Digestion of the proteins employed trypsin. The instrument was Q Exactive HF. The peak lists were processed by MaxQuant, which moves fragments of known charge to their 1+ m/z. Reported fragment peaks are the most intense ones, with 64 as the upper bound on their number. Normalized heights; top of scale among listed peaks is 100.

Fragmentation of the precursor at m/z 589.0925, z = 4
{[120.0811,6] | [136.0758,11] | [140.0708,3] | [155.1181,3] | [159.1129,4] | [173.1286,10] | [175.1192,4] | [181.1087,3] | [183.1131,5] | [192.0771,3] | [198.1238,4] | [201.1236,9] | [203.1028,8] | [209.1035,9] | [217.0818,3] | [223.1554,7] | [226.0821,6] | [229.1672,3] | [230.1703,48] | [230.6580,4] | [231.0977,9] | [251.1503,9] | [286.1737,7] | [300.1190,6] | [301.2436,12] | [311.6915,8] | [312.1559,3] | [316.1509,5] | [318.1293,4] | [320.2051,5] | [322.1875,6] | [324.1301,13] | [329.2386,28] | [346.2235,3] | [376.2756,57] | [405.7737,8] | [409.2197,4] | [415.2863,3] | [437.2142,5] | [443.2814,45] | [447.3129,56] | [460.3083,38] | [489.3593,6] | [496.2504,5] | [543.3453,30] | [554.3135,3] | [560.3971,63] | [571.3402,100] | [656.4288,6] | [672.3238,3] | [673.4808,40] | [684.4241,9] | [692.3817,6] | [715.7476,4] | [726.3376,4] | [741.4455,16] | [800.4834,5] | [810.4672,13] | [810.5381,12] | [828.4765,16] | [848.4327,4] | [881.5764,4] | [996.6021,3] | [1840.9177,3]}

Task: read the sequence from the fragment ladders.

The precursor ion at m/z 589.0925 carries charge 4+, so its neutral mass is 2352.341 Da.

y ladder (C-terminus first), start = water + proton (19.018):
y1 376.2756: +357.2578 = K(+229.16)
y2 447.3129: +71.0373 = A
y3 560.3971: +113.0842 = L/I
y4 673.4808: +113.0837 = L/I
y5 810.5381: +137.0573 = H
y6 881.5764: +71.0383 = A
y7 996.6021: +115.0257 = D
From the last y ion to the intact peptide (MH+): 1356.75 = an unread stretch

b ladder (N-terminus first), start = proton (1.007):
b1 329.2386: +328.2313 = V with the terminal +229.16
b2 443.2814: +114.0428 = N
b3 571.3402: +128.0588 = Q
b4 684.4241: +113.0839 = L/I
b5 741.4455: +57.0214 = G
b6 828.4765: +87.0310 = S

Across the two ladders, b 828.4765 to the complement of y 996.6021: 529.28 = an unread stretch

Partial sequence: [TMT6plex]-VNQLGS<529.28>DAHLLAK[TMT6plex]. Read L as L or I.

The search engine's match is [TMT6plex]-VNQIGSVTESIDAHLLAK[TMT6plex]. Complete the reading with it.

529.28 = VTESI (calculated 529.275)
The whole peptide comes to 2352.342 Da, against 2352.341 measured.

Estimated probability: 99%
Fragment matches: 376.2756 -> y1+, 447.3129 -> y2+, 560.3971 -> y3+, 673.4808 -> y4+, 810.5381 -> y5+, 405.7737 -> y5++, 881.5764 -> y6+, 996.6021 -> y7+, 329.2386 -> b1+, 443.2814 -> b2+, 571.3402 -> b3+, 684.4241 -> b4+, 741.4455 -> b5+, 828.4765 -> b6+, 554.3135 -> b3-NH3+, 810.4672 -> b6-H2O+, 301.2436 -> a1+, 415.2863 -> a2+, 543.3453 -> a3+, 656.4288 -> a4+, 800.4834 -> a6+, 173.1286 -> internal VT-CO, 181.1087 -> internal AH-CO, 183.1131 -> internal VT-H2O, 201.1236 -> internal VT, 203.1028 -> internal TE-CO, 209.1035 -> internal AH, 217.0818 -> internal ES, 223.1554 -> internal HL-CO, 231.0977 -> internal TE, 251.1503 -> internal HL, 300.1190 -> internal TES-H2O, 316.1509 -> internal SID, 318.1293 -> internal TES, 322.1875 -> internal AHL, 324.1301 -> internal DAH, 437.2142 -> internal IDAH, 230.1703 -> cleaved tag